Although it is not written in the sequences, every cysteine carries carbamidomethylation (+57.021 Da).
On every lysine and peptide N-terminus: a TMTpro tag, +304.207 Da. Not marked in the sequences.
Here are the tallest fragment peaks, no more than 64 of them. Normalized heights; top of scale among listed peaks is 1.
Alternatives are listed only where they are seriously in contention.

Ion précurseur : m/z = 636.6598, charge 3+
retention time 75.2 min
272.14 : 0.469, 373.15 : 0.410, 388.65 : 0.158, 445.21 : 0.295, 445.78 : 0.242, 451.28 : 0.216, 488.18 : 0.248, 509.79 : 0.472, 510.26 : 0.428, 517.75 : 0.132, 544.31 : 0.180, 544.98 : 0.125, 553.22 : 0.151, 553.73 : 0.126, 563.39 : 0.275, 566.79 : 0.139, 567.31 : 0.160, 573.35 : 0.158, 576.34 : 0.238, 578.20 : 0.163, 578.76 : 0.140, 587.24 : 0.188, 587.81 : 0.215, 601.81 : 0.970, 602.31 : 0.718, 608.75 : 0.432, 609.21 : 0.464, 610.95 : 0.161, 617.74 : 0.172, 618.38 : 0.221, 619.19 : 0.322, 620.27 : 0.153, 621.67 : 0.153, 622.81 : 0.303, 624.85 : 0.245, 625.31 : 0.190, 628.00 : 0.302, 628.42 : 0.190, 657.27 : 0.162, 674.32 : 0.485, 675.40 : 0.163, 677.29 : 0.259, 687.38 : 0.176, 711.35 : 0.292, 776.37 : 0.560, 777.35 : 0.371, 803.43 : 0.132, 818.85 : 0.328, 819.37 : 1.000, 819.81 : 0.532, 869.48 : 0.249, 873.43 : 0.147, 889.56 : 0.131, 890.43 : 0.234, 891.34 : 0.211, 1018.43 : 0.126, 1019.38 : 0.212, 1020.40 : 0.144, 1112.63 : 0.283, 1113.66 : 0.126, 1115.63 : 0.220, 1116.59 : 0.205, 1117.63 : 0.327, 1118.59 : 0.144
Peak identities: y2 272.14 | y3 373.15 | y4 488.18 | y5 674.32 | y6 803.43 | y7 890.43 | y7 2+ 445.78 | y8 1019.38 | y9 2+ 566.79 | b4 677.29 | b5 776.37 | b6 889.56 | b7 1018.43 | b7 2+ 509.79 | b8 2+ 553.22 | b9 2+ 617.74 | b10 2+ 711.35 | b12 2+ 819.37 | y5-NH3 657.27 | b8-H2O 2+ 544.31 | b9-H2O 2+ 608.75 | y5 isotope 675.40 | y8 isotope 1020.40
Suggested sequence: GDSLVLESEWDTPR
Estimated confidence: secure, 99%
Other contenders: nothing close
Mods: only the fixed ones
Calculated mass: 1906.9597 Da
Precursor mass error: -1.1 ppm
Explained intensity: 39%
Bond coverage: 9 of 13
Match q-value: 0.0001
Taxon: Streptomyces formicae
Precursor neutral mass: 1906.958 Da
Stretches of unproven order: G1-L4, P13-R14

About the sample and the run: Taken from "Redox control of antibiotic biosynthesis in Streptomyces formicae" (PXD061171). The sample originates from Streptomyces formicae. The sample: material: whole-cell biomass; medium: SFM agar; time: 5 days growth. Peptides were produced with trypsin as the protease. The measurements used Orbitrap Eclipse as the mass spectrometer and CID for fragmentation. MS2 resolution: low (0.5 m/z tolerance).